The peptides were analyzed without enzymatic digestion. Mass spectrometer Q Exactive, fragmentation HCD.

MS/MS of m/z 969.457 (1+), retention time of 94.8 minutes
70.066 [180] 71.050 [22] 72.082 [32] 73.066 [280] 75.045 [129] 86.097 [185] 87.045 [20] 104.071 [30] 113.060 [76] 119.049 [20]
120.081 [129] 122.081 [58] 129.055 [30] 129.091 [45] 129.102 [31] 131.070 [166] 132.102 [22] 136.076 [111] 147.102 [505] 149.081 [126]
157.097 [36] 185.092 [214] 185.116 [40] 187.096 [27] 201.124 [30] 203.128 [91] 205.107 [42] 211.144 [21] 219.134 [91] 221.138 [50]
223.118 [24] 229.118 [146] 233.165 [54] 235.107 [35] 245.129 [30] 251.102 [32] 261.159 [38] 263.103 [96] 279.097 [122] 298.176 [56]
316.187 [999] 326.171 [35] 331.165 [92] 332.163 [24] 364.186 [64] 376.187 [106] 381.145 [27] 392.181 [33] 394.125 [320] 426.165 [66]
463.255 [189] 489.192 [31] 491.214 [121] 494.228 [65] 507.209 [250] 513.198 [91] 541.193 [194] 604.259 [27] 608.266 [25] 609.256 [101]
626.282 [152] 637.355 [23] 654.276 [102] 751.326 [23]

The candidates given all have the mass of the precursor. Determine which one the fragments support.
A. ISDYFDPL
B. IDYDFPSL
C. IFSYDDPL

Best fit: B
Ion matches (b and y): 3 for A, 9 for B and 3 for C.

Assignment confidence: 99%
Assignments: {"immonium P": 70.066, "immonium L/I": 86.097, "immonium F": 120.081, "y1": 132.102, "immonium Y": 136.076, "a2": 201.124, "y2": 219.134, "b2": 229.118, "y3-H2O": 298.176, "y3": 316.187, "int. FPS": 332.163, "a3": 364.186, "b3": 392.181, "int. DYD": 394.125, "int. YDF": 426.165, "y4": 463.255, "b4": 507.209, "int. DYDF": 541.193, "a5": 626.282, "b5": 654.276, "b6": 751.326}